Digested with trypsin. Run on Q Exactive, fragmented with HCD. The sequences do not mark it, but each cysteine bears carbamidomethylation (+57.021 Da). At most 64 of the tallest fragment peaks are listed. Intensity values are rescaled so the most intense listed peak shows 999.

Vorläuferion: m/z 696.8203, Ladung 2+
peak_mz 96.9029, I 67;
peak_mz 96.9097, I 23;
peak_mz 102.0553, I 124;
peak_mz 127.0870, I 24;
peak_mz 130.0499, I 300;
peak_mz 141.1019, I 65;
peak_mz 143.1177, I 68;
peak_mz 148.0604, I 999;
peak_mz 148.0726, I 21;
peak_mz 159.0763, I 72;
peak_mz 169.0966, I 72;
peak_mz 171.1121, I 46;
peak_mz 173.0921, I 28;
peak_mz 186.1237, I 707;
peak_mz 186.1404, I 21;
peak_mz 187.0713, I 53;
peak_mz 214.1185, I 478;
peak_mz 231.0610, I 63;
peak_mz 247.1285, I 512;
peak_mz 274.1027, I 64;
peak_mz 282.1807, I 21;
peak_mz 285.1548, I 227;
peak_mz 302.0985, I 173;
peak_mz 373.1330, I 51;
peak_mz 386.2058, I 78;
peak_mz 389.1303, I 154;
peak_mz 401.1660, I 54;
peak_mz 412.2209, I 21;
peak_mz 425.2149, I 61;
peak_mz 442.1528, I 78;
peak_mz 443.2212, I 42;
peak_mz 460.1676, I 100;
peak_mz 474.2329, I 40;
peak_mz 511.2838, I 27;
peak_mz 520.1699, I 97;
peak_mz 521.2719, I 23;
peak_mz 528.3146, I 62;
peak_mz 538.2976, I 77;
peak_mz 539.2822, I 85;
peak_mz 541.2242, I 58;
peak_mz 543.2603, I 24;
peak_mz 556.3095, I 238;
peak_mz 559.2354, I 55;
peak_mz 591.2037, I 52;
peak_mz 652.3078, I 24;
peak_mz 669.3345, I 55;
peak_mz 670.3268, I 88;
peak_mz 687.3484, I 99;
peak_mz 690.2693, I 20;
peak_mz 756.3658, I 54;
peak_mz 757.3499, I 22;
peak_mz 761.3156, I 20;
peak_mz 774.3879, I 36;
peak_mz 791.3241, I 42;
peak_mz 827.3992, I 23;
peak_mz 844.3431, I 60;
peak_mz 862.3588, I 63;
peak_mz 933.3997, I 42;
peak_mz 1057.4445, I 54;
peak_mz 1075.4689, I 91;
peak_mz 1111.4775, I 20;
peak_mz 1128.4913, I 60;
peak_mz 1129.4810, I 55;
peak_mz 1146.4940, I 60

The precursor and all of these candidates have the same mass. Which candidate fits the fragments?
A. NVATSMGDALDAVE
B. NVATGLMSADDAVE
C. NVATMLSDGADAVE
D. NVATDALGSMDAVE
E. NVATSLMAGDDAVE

Selected: B, NVATGLMSADDAVE. b and y ions that find a matching peak: 7 for A, 11 for B, 7 for C, 7 for D and 7 for E.

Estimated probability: 99%
Peaks accounted for: {"102.0553": "imm E", "130.0499": "y1-H2O", "143.1177": "int. VA-CO", "148.0604": "y1", "159.0763": "int. TG", "171.1121": "int. VA", "173.0921": "int. AT", "186.1237": "a2", "187.0713": "int. AD", "214.1185": "b2", "231.0610": "int. DD", "247.1285": "y2", "274.1027": "int. SAD", "285.1548": "b3", "302.0985": "int. ADD", "373.1330": "int. ADDA", "386.2058": "b4", "389.1303": "int. SADD", "401.1660": "int. DDAV", "425.2149": "b5-H2O", "443.2212": "b5", "528.3146": "a6", "538.2976": "b6-H2O", "539.2822": "b6-NH3", "556.3095": "b6", "669.3345": "b7-H2O", "670.3268": "b7-NH3", "687.3484": "b7", "756.3658": "b8-H2O", "757.3499": "b8-NH3", "774.3879": "b8", "827.3992": "b9-H2O", "1075.4689": "b11", "1128.4913": "b12-H2O", "1129.4810": "b12-NH3", "1146.4940": "b12"}